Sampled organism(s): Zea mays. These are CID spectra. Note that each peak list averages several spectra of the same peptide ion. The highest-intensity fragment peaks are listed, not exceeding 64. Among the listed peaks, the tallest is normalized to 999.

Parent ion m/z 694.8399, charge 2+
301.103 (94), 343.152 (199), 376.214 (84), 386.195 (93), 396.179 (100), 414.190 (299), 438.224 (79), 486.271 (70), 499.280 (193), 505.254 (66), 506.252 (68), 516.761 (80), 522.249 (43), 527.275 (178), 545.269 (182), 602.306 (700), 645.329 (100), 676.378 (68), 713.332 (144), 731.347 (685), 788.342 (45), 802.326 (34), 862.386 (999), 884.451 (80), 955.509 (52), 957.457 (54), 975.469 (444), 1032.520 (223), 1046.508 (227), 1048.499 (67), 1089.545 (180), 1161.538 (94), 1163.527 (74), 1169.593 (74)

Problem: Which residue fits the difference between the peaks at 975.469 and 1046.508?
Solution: Subtraction gives 71.039, which matches the residue mass of alanine (A) (71.037).

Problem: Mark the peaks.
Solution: 376.214 = y4; 505.254 = y5 +E; 602.306 = y6 +P; 731.347 = y7 +E; 862.386 = y8 +M; 975.469 = y9 +L; 1046.508 = y10 +A; 1161.538 = y11 +D; 414.190 = b5; 527.275 = b6 +L; 713.332 = y7-H2O; 957.457 = y9-H2O; 396.179 = b5-H2O; 386.195 = a5; 499.280 = a6

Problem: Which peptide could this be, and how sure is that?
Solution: GGLDALMEPEAGTK
Est. probability: 99%

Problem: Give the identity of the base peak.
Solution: Peak m/z 862.386 -> y8: the last 8 residues (MEPEAGTK), charge 1+.